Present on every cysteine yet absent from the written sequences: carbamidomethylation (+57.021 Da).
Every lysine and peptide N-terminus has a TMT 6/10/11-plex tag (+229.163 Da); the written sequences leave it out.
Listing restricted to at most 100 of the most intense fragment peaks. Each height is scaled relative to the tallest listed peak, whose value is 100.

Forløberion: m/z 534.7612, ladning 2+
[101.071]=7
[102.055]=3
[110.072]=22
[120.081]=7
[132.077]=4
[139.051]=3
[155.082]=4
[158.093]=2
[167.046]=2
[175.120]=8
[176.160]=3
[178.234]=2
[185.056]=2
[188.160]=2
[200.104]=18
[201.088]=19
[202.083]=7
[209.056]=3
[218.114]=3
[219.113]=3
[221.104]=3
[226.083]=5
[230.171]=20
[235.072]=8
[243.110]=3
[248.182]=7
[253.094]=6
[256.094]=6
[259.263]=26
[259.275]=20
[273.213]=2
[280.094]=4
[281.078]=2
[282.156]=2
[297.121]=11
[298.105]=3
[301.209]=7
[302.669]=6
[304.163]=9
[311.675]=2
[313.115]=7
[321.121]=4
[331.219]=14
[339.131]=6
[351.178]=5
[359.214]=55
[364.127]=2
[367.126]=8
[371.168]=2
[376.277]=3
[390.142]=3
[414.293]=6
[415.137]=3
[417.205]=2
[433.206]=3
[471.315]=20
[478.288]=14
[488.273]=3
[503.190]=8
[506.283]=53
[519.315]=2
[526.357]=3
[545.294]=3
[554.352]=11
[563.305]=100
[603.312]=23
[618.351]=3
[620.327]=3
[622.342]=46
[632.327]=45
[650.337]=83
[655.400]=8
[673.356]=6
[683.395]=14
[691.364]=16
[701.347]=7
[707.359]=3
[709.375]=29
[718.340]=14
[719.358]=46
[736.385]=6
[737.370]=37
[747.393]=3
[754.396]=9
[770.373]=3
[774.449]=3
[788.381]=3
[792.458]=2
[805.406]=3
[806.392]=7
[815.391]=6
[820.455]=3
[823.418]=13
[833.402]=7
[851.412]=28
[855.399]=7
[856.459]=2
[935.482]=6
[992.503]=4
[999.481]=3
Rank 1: EFGSSNQA [firm, 98%]
Chemical formula: C42[13C]4H70N11[15N]O17
Calculated mass: 1067.5086 Da
Share of listed intensity explained: 59%
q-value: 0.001
Source protein: Probable fructose-bisphosphate aldolase (fbaA, P13243)
Position in protein: 278-285
Organism: Bacillus subtilis
Neutral mass: 1067.508 Da
Peaks accounted for: 218.114 -> y2; 359.214 -> b1; 506.283 -> b2; 563.305 -> b3; 650.337 -> b4; 737.370 -> b5; 851.412 -> b6; 200.104 -> y2-H2O; 201.088 -> y2-NH3; 488.273 -> b2-H2O; 545.294 -> b3-H2O; 632.327 -> b4-H2O; 719.358 -> b5-H2O; 833.402 -> b6-H2O; 331.219 -> a1; 478.288 -> a2; 622.342 -> a4; 709.375 -> a5; 823.418 -> a6; 202.083 -> internal-SN; 243.110 -> internal-NQ; 101.071 -> imm Q; 102.055 -> imm E; 120.081 -> imm F; 230.171 -> whole tag

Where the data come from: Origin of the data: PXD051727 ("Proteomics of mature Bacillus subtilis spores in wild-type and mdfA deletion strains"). Organism(s): Bacillus subtilis PY79. Experimental condition: strain: PY79; material: mature spores; extract: high pH reversed-phase peptide fraction; fraction: 1. Protein cleavage by trypsin. The instrument in this experiment was Orbitrap Fusion.